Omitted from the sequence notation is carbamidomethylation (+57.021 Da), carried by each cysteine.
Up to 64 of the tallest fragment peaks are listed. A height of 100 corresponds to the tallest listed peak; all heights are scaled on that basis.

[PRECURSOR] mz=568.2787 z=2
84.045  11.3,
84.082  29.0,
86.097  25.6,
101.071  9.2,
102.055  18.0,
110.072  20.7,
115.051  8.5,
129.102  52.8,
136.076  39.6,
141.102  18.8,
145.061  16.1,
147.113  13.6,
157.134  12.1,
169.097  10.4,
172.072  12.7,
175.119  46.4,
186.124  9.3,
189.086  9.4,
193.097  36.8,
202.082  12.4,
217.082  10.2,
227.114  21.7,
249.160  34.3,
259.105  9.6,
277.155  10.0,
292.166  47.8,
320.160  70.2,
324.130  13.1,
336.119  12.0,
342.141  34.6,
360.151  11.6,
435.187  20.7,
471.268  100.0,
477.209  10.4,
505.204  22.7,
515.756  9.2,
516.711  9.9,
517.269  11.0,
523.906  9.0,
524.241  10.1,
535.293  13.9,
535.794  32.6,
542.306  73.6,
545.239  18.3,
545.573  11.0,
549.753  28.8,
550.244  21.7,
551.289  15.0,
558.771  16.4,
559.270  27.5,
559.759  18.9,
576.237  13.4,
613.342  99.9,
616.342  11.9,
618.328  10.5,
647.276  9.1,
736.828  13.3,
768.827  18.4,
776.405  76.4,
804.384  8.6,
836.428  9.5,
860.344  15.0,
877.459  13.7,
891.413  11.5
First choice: SGGGTYAAPAQR
Confidence: confident
Molecular formula: C47H74N16O17; Monoisotopic mass: 1134.5418 Da; Measured neutral mass: 1134.543 Da; Order not fixed by the main ion series: S1-G2, P9-Q11
Peak assignments: 175.119 -> y1+, 471.268 -> y4+, 542.306 -> y5+, 613.342 -> y6+, 776.405 -> y7+, 877.459 -> y8+, 145.061 -> b2+, 202.082 -> b3+, 259.105 -> b4+, 360.151 -> b5+, 515.756 -> y11-H2O++, 342.141 -> b5-H2O+, 505.204 -> b6-H2O+, 576.237 -> b7-H2O+, 647.276 -> b8-H2O+, 559.270 -> prec-H2O++, 115.051 -> int(GG), 141.102 -> int(AP-CO), 169.097 -> int(AP), 172.072 -> int(GGG), 84.045 -> imm(Q-NH3), 101.071 -> imm(Q), 136.076 -> imm(Y)

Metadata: Sample details: organism: Synechococcus; treatment: cyanophage infection. The digest was prepared with trypsin. The spectra come from Q Exactive, and fragmentation was by HCD.